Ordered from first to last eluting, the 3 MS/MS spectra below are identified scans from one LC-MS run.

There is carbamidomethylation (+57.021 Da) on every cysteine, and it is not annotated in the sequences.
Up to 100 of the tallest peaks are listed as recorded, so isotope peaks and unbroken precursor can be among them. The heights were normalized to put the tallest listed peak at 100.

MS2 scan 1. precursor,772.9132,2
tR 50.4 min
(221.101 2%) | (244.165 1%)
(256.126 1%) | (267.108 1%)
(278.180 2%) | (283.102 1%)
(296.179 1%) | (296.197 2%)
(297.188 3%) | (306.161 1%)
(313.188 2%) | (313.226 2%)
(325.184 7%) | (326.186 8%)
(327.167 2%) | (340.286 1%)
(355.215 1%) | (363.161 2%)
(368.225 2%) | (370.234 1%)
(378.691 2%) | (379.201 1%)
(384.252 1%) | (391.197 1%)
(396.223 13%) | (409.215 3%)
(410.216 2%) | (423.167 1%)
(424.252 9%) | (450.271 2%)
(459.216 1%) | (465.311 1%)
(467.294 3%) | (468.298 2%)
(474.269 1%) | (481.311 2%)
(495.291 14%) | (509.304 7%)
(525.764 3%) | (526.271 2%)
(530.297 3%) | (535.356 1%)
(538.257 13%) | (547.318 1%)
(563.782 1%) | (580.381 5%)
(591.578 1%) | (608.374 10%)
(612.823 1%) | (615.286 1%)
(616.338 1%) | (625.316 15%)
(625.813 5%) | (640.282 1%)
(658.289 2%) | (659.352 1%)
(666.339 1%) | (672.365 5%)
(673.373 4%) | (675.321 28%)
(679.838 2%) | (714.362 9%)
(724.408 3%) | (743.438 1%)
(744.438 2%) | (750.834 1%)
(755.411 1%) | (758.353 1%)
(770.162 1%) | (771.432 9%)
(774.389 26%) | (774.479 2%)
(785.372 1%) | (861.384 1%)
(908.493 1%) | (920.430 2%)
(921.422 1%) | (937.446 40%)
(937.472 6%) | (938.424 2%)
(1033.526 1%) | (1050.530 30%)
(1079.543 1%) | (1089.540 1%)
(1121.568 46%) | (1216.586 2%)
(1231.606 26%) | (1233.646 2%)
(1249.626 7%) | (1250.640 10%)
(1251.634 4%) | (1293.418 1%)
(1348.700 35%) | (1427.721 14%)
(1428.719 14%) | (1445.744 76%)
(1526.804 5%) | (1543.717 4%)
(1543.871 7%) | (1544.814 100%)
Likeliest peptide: VPVQALYVHESFR (prob. 0.99)
Assignments: 267.11 = internal HE; 278.18 = b3-H2O; 296.20 = b3; 313.19 = internal QAL; 325.18 = internal PVQ; 378.69 = y6-H2O++; 396.22 = internal PVQA; 409.22 = y3; 424.25 = b4; 467.29 = a5; 495.29 = b5; 509.30 = internal PVQAL; 525.76 = y8++; 526.27 = y8++ isotope; 538.26 = y4; 580.38 = a6; 608.37 = b6; 625.32 = y10++; 625.81 = y10++ isotope; 658.29 = y5-NH3; 666.34 = y11-NH3++; 672.37 = internal PVQALY; 673.37 = internal PVQALY isotope; 675.32 = y5; 714.36 = y12-H2O++; 920.43 = y7-NH3; 937.45 = y7; 1050.53 = y8; 1121.57 = y9; 1231.61 = y10-H2O; 1249.63 = y10; 1250.64 = y10 isotope; 1251.63 = y10 2nd isotope; 1348.70 = y11; 1427.72 = y12-H2O; 1428.72 = y12-H2O isotope; 1445.74 = y12; 1544.81 = prec

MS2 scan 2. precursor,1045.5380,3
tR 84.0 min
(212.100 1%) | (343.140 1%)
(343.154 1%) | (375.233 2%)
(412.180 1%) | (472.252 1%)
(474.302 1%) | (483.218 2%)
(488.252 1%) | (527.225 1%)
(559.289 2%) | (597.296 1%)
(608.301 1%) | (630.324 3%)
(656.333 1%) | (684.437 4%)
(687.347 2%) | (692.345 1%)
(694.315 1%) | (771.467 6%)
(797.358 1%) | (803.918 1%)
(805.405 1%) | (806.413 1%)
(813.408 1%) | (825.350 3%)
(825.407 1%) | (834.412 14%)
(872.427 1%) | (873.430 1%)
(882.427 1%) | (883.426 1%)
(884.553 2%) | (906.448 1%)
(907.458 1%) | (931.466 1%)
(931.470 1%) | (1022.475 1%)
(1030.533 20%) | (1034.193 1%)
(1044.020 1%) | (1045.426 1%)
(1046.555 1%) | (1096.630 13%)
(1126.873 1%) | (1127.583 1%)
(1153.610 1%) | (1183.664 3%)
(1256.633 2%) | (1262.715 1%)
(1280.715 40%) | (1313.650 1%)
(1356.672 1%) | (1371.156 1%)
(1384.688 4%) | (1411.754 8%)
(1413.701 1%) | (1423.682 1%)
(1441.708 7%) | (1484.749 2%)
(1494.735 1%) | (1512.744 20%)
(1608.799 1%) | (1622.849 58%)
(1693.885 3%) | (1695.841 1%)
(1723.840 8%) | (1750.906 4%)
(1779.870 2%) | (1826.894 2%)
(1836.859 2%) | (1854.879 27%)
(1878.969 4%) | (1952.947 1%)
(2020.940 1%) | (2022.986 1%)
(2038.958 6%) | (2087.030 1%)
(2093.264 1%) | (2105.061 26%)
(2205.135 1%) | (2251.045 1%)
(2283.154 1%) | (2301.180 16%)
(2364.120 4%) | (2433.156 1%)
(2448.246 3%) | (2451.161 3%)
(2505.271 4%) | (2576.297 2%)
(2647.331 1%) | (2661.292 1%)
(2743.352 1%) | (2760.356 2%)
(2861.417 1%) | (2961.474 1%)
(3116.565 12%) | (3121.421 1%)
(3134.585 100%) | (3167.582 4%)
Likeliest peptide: KEVMAAGFPVPEGAGAPNMPSPDISPLVTVR (prob. 0.99)
Assignments: 212.10 = internal PN; 343.14 = internal PNM; 375.23 = y3; 412.18 = internal PEGAG; 474.30 = y4; 483.22 = internal PEGAGA; 488.25 = b4; 527.23 = internal PNMPS; 559.29 = b5; 630.32 = b6; 684.44 = y6; 687.35 = b7; 771.47 = y7; 805.41 = b17++; 834.41 = b8; 884.55 = y8; 931.47 = b9; 1030.53 = b10; 1096.63 = y10; 1127.58 = b11; 1183.66 = y11; 1256.63 = b12; 1262.72 = y12-H2O; 1280.72 = y12; 1313.65 = b13; 1384.69 = b14; 1411.75 = y13; 1441.71 = b15; 1484.75 = a16; 1494.74 = b16-H2O; 1512.74 = b16; 1622.85 = y15; 1693.89 = y16; 1695.84 = a18; 1723.84 = b18; 1750.91 = y17; 1826.89 = a19; 1836.86 = b19-H2O; 1854.88 = b19; 1878.97 = y19; 2020.94 = b21-H2O; 2038.96 = b21; 2105.06 = y21; 2251.05 = b23; 2283.15 = y23-H2O; 2301.18 = y23; 2364.12 = b24; 2433.16 = b25-H2O; 2448.25 = y24; 2451.16 = b25; 2505.27 = y25; 2576.30 = y26; 2647.33 = y27; 2661.29 = b27; 2743.35 = b28-NH3; 2760.36 = b28; 2861.42 = b29; 3134.59 = prec

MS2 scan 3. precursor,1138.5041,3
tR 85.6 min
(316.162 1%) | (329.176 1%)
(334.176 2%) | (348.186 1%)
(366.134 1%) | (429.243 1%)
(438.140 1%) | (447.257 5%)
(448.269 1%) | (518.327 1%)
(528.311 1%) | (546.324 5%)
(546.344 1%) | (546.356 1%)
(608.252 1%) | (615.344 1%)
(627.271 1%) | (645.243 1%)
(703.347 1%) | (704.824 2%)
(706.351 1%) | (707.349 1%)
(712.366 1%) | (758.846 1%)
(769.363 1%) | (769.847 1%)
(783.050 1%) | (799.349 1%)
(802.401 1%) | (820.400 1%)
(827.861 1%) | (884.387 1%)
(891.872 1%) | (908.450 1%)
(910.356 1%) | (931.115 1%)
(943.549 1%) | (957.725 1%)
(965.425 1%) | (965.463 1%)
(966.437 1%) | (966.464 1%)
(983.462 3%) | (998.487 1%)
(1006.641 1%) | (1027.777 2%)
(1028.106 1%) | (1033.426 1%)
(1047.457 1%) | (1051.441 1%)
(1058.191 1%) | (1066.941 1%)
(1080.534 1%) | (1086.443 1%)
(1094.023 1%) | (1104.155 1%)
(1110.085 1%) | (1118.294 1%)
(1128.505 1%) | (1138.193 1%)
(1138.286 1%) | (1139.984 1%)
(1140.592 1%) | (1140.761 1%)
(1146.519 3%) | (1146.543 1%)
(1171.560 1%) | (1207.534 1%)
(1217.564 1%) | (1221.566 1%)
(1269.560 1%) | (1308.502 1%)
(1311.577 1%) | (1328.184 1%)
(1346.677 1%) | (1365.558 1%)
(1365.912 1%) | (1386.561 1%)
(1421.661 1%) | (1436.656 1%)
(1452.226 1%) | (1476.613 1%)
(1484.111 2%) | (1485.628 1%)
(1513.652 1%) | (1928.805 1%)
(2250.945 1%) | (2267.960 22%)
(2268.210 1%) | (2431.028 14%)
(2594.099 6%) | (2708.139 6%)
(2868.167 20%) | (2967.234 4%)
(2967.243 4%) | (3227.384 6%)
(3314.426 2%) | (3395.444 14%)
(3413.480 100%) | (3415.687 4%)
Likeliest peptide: VSFLVCNYYPAGNFEDERPFVEGDWCSR (prob. 0.90)
Assignments: 316.16 = b3-H2O; 334.18 = b3; 429.24 = b4-H2O; 438.14 = internal CNY; 447.26 = b4; 528.31 = b5-H2O; 546.32 = b5; 608.25 = y4; 704.82 = y11++; 706.35 = b6; 707.35 = b6 isotope; 802.40 = b7-H2O; 820.40 = b7; 965.46 = b8-H2O; 983.46 = b8; 1128.51 = b9-H2O; 1146.52 = b9; 1484.11 = y24++; 1928.81 = y15; 2250.95 = y19-NH3; 2267.96 = y19; 2431.03 = y20; 2594.10 = y21; 2708.14 = y22; 2868.17 = y23; 2967.24 = y24; 3227.38 = y26; 3314.43 = y27; 3413.48 = prec

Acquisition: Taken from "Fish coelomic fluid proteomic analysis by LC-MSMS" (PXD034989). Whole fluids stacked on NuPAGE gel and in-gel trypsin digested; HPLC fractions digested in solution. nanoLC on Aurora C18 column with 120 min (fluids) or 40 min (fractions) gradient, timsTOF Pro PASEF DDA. Enzyme: trypsin. The data come from timsTOF Pro.